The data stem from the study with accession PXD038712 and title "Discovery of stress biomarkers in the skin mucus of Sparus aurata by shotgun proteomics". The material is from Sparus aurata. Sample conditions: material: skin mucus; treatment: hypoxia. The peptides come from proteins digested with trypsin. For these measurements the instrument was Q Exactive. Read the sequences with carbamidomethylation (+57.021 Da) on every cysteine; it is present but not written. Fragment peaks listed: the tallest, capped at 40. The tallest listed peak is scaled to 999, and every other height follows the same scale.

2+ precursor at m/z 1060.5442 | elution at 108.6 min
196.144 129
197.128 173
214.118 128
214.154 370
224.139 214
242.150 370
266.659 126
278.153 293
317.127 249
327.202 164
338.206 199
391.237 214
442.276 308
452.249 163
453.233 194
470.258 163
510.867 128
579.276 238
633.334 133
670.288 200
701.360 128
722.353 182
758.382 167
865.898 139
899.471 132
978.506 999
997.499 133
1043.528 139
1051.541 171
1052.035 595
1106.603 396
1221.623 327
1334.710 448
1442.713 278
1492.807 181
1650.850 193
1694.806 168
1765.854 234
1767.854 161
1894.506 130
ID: QLLDCGVLDKPTFNQLMK
Match probability: 0.99
Modified residues: only the fixed ones
Chemical formula: C93H154N24O28S2
Error: -3.2 ppm
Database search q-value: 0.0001
From protein: Desmoplakin b (LOC115591463, A0A671W225)
Species: Sparus aurata
Neutral mass: 2119.074 Da
Order taken from the database: Q1-L2, C5-V7, P11-F13, N14-Q15, M17-K18
Annotated peaks: 214.154 is a2, 224.139 is b2-H2O, 242.150 is b2, 278.153 is y2, 317.127 is int. CGV, 327.202 is int. KPT, 338.206 is b3-NH3, 391.237 is y3, 452.249 is b4-H2O, 453.233 is b4-NH3, 470.258 is b4, 633.334 is y5, 670.288 is b6-NH3, 701.360 is int. PTFNQL, 899.471 is b8, 978.506 is y8, 1051.541 is parent-H2O²⁺, 1052.035 is parent-NH3²⁺, 1106.603 is y9, 1221.623 is y10, 1334.710 is y11, 1650.850 is y14, 1765.854 is y15